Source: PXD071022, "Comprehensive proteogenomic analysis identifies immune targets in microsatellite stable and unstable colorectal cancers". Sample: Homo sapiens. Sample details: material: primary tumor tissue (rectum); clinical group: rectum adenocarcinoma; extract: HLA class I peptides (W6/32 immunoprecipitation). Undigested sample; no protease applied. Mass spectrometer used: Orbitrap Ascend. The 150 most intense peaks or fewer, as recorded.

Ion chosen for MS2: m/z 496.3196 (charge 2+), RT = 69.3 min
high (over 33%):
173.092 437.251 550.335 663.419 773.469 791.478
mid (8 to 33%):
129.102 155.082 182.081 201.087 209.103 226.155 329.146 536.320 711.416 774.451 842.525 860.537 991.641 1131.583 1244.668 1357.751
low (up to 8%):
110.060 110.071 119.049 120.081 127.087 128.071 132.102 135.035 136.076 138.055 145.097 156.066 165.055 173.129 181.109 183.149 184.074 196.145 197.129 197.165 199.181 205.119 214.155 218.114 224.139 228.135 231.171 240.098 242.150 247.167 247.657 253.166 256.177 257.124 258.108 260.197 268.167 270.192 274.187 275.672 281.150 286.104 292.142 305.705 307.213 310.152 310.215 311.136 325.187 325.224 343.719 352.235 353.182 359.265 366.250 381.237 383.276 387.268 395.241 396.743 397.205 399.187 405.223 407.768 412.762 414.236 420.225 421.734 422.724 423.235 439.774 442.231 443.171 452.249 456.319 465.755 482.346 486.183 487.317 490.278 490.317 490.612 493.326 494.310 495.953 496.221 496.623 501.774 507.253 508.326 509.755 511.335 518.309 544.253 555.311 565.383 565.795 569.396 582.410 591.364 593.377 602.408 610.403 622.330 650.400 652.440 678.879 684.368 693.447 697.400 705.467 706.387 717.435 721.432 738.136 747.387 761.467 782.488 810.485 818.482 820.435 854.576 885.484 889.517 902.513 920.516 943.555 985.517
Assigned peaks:
132.102 y(1) +L
231.171 y(2) +V
359.265 y(3) +K
456.319 y(4) +P
854.576 y(8)
209.103 b(2) +HA
310.152 b(3) +T
423.235 b(4) +I
536.320 b(5) +I
761.467 b(7) +PK
381.237 b(7)++
860.537 b(8) +V
292.142 b(3)-H2O
405.223 b(4)-H2O
518.309 b(5)-H2O
842.525 b(8)-H2O
181.109 a(2)
395.241 a(4)
508.326 a(5)
487.317 precursor-H2O++
110.071 Imm-H
First choice: HATIIPKVL
P(correct): 90%
Elemental formula: C47H82N12O11; Mass error: +2.1 ppm; Share of listed intensity explained: 12%; Backbone bonds with an ion: 8 of 8; From protein: Serine/threonine-protein phosphatase 2A 65 kDa regulatory subunit A alpha isoform (PPP2R1A, P30153); Position in protein: 479-487; Taxon: Homo sapiens; Order not fixed by the main ion series: none
Probable second peptide in the scan: AEQLIRVY (2+, m/z 496.28): y(1) 182.081, b(2) 201.087, y(2) 281.150, b(3) 329.146, y(3) 437.251, b(4) 442.231, y(4) 550.335, b(5) 555.311, y(5) 663.419, b(6) 711.416, y(6) 791.478, b(7) 810.485, y(7) 920.516